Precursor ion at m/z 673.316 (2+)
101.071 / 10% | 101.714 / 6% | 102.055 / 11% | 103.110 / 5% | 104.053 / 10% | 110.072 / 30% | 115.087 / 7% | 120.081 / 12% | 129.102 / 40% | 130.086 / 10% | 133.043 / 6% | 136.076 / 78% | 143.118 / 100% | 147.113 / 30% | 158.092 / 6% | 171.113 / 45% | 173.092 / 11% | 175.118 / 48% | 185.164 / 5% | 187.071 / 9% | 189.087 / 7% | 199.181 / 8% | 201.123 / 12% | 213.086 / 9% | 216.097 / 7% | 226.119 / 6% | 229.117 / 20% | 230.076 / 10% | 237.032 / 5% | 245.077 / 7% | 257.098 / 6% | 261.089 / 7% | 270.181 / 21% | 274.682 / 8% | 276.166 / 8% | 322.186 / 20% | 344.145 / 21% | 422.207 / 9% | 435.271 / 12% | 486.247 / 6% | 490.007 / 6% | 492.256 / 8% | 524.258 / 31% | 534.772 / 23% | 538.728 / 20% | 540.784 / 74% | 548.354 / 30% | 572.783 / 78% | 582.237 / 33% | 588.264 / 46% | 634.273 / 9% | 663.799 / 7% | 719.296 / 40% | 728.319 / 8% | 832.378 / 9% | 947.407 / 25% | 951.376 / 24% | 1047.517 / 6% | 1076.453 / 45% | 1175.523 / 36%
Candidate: GIVEDIHC[Carbamidomethyl]GSMK
Confidence: 99%
Monoisotopic mass: 1344.6166 Da; Matched intensity: 50%; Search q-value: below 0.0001; Observed mass: 1344.617 Da; Order not shown by the fragments: G1-I2, G9-M11
Peak annotations: 147.113: y1; 422.207: y4; 582.237: y5; 719.296: y6; 832.378: y7; 947.407: y8; 1076.453: y9; 538.728: y9(2+); 1175.523: y10; 588.264: y10(2+); 171.113: b2; 270.181: b3; 129.102: y1-H2O; 130.086: y1-NH3; 143.118: a2; 201.123: int(VE-CO); 229.117: int(VE); 245.077: int(ED); 344.145: int(VED); 102.055: immonium E; 104.053: immonium M; 110.072: immonium H; 133.043: immonium C(cam)

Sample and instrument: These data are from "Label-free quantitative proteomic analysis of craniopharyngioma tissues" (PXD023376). Species of origin: Homo sapiens. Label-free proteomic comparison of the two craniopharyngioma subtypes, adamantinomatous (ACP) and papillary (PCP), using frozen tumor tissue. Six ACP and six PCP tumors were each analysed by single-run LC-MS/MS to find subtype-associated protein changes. Sample conditions: material: tumor tissue; clinical group: adamantinomatous craniopharyngioma. The peptides come from proteins digested with trypsin. The instrument was Q Exactive Plus, and the fragmentation method was HCD.